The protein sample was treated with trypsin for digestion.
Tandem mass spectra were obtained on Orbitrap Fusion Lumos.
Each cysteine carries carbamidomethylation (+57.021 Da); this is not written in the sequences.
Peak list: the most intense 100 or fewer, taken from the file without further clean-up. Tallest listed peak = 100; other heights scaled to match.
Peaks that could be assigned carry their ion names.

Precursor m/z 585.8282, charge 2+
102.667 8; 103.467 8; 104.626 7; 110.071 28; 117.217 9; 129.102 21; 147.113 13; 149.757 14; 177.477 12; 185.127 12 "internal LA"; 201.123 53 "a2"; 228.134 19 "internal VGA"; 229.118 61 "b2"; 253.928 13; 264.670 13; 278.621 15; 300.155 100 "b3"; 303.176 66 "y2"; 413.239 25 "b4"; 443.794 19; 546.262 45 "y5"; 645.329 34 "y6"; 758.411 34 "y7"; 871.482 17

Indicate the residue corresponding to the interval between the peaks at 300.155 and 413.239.
The distance between the peaks is 113.084, which fits the residue mass of leucine or isoleucine (L/I), 113.084.

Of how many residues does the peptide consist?
Number of residues: 11.

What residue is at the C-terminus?
Arginine (R).

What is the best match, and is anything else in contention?
DLALLVGADQR
Probability: 99%